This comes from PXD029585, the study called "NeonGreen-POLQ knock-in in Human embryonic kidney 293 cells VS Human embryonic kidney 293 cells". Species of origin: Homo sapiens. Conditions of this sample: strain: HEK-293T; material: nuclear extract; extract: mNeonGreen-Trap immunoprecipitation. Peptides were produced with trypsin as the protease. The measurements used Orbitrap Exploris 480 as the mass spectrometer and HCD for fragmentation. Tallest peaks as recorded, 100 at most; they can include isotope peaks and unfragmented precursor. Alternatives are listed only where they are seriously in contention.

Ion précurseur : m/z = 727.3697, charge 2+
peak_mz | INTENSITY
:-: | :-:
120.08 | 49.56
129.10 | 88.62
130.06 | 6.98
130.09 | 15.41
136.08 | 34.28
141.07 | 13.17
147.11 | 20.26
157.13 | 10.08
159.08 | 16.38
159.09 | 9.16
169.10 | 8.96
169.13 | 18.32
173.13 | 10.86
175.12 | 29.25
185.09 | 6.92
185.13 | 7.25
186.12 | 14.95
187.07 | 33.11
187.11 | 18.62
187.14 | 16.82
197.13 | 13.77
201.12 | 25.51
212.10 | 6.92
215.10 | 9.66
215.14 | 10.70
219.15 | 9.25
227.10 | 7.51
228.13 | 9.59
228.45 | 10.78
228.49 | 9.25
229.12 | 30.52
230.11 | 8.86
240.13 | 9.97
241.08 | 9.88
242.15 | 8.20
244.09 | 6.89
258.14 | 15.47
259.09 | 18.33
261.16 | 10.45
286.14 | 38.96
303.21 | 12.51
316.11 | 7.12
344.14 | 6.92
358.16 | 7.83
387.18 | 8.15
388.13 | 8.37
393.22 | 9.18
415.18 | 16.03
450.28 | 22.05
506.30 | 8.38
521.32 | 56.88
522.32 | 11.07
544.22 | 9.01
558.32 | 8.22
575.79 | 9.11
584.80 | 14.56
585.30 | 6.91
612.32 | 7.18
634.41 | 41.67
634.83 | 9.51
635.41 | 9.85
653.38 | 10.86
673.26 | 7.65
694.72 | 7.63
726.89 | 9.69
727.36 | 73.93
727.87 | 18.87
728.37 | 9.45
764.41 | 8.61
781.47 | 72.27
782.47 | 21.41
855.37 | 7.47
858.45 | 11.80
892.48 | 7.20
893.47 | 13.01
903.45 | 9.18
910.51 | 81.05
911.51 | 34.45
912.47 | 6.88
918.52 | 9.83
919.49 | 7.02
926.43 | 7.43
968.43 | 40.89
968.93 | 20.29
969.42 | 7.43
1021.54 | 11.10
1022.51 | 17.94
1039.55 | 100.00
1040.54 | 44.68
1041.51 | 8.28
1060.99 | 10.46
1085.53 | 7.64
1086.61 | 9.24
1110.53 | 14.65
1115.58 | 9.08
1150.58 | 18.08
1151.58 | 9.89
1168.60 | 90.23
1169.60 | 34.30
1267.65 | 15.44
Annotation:
1039.55: y8
1168.60: y9
129.10: y1-H2O
910.51: y7
781.47: y6
521.32: y4
120.08: imm F
286.14: b3
1169.60: y9 iso1
187.07: b2
229.12: int VE
201.12: int VE-CO
450.28: y3
782.47: y6 iso1
147.11: y1
187.11: int DV-CO
259.09: int EE
1150.58: y9-H2O
1022.51: y8-NH3
159.08: a2
415.18: b4
258.14: a3
1267.65: y10
130.09: y1-NH3
584.80: y9++
893.47: y7-NH3
303.21: y2
1021.54: y8-H2O
522.32: y4 iso1
157.13: int LA-CO
1151.58: y9-H2O iso1
241.08: int EE-H2O
215.10: int DV
575.79: y9-H2O++
544.22: b5
388.13: int EEE
358.16: int VEE
673.26: b6
185.13: int LA
Leading candidate: ADVEEEFLAFRK
Match probability: 99%
Chemical formula: C66H100N16O21
Bonds covered: 9 of 11
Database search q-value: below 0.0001
Taxon: Homo sapiens
Observed mass: 1452.725 Da
Order not shown by the fragments: A1-D2, F7-L8